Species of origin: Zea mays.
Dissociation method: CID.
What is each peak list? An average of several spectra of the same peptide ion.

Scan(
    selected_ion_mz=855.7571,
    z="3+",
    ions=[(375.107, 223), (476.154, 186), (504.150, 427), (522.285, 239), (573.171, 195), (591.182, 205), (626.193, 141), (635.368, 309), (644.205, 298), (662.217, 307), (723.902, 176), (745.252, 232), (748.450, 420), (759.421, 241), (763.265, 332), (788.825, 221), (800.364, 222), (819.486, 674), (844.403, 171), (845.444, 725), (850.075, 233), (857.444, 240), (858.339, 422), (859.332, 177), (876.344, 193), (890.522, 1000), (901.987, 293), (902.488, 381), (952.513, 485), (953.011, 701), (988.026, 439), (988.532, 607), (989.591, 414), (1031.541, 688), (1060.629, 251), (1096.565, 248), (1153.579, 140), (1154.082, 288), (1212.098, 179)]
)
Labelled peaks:
522.285 → y4
635.368 → y5 +I
748.450 → y6 +I
819.486 → y7 +A
890.522 → y8 +A
989.591 → y9 +V
1060.629 → y10 +A
723.902 → y13++ +KEE
759.421 → y14++ +A
845.444 → y16++ +GD
901.987 → y17++ +I
952.513 → y18++ +T
988.026 → y19++ +A
1031.541 → y20++ +S
1153.579 → y22++ +DE
375.107 → b4
504.150 → b5 +E
591.182 → b6 +S
662.217 → b7 +A
763.265 → b8 +T
876.344 → b9 +I
788.825 → b16++
573.171 → b6-H2O
644.205 → b7-H2O
745.252 → b8-H2O
858.339 → b9-H2O
476.154 → a5
850.075 → p-NH3+++
859.332 → b9-H2O isotope
902.488 → y17++ isotope
953.011 → y18++ isotope
988.532 → y19++ isotope
1154.082 → y22++ isotope
Peptide call: GSDDESATIGDAKEEAVAAIIEFVK, secure
Molecular formula: C110H177N27O43
Explained intensity: 91%
Bond coverage: 16 of 24